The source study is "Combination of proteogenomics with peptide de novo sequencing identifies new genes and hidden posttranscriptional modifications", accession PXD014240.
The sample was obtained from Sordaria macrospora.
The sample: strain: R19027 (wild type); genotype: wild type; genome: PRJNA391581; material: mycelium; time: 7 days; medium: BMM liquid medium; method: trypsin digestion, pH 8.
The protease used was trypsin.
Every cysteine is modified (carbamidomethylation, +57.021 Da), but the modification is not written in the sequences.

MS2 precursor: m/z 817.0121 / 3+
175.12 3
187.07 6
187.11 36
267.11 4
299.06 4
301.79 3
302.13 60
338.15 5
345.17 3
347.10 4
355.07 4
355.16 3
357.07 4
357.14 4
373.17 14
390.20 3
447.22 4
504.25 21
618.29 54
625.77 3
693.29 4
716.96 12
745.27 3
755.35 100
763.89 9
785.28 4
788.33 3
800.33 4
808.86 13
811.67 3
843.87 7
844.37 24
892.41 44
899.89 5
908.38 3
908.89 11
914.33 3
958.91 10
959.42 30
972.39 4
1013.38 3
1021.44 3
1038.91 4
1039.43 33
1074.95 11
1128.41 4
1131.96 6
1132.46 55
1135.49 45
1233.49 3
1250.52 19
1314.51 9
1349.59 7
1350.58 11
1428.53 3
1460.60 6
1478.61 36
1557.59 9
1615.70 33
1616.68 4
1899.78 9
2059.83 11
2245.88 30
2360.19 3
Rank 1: SVDACTEAHEVDNEHHNGANSR (0.99)
Mods: only the fixed ones
Formula: C95H145N35O40S
Calculated mass: 2448.0109 Da
Mass error: +1.5 ppm
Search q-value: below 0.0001
Annotated peaks:
y7	755.35
b3	302.13
y6	618.29
y10	1135.49
y8	892.41
b2	187.11
y14	1615.70
y20-17	2245.88
y5	504.25
y11	1250.52
b4	373.17
y18-17	2059.83
y17^2+	958.91
b14	1557.59
b12	1314.51
y17-17	1899.78
y12	1349.59
y15^2+	843.87
internal DA	187.07
y20^2+	1131.96
y13-18	1460.60
y16-17^2+	899.89
internal HE	267.11
y18^2+	1038.91
internal DAC	347.10
y16^2+	908.38
y11^2+	625.77
b4-18	355.16
y11-17	1233.49
y9	1021.44
a4	345.17
y1	175.12